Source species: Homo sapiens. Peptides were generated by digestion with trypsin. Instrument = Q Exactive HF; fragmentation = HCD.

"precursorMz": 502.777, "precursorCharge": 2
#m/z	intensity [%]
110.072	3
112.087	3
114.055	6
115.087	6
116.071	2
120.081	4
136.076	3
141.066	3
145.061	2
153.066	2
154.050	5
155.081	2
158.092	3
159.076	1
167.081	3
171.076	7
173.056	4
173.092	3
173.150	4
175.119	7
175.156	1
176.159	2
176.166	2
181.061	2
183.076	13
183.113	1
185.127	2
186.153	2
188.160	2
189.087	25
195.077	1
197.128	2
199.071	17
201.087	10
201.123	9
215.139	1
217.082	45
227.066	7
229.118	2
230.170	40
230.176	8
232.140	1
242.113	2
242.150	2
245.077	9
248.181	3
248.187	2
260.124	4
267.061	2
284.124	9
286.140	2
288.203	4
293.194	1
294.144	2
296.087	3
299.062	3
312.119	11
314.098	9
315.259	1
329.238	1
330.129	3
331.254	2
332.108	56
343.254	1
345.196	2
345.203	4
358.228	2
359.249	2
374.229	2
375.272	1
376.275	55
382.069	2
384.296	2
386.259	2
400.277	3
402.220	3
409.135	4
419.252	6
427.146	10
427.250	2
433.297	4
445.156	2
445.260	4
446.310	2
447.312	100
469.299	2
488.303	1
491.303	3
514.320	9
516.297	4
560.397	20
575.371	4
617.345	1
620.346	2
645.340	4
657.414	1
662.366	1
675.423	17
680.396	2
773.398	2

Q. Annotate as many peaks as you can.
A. 114.055 -> b1; 173.092 -> a2; 183.076 -> b2-H2O; 201.087 -> b2; 230.170 -> whole tag; 312.119 -> b3-H2O; 314.098 -> internal SED-H2O; 330.129 -> b3; 332.108 -> internal SED; 359.249 -> y1-NH3; 376.275 -> y1; 427.146 -> b4-H2O; 445.156 -> b4; 447.312 -> y2; 560.397 -> y3; 657.414 -> y4-H2O; 675.423 -> y4

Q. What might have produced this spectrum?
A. {"(+42.01)-ASEDIAK(+229.16)": 0.99}

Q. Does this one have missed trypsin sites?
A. No missed sites.

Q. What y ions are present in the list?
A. y1, y2, y3 and y4.

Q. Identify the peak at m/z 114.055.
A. The peak at m/z 114.055 belongs to b1, i.e. the first residue (A), charge 1+.

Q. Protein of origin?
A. Ran GTPase-activating protein 1 (RANGAP1, P46060), residues 2 to 8.